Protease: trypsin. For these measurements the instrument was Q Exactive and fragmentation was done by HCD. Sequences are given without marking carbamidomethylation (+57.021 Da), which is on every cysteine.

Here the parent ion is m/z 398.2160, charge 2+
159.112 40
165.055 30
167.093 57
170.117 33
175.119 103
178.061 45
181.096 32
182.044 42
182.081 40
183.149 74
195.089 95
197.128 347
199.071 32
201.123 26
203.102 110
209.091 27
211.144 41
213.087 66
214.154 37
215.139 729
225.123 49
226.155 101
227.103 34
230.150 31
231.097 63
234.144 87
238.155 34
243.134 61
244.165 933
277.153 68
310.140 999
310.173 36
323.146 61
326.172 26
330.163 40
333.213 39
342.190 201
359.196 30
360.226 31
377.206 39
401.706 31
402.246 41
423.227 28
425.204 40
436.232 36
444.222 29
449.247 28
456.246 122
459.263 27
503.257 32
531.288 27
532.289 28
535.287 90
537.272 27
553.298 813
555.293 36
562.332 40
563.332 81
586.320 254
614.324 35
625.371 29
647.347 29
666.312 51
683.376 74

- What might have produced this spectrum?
  EIPPDPK
Match probability: 90%

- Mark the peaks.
  IP-CO internal 183.149 | IP internal 211.144 | PD internal 213.087 | a2 215.139 | b2-H2O 225.123 | y2-H2O 226.155 | b2 243.134 | y2 244.165 | y5(2+) 277.153 | PPD internal 310.140 | y3 359.196 | IPPD internal 423.227 | y4 456.246 | y5-H2O 535.287 | y5 553.298

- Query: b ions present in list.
  b2.

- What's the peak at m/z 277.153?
  The peak at m/z 277.153 is assigned to y5(2+), which represents the last 5 residues (PPDPK), charge 2+.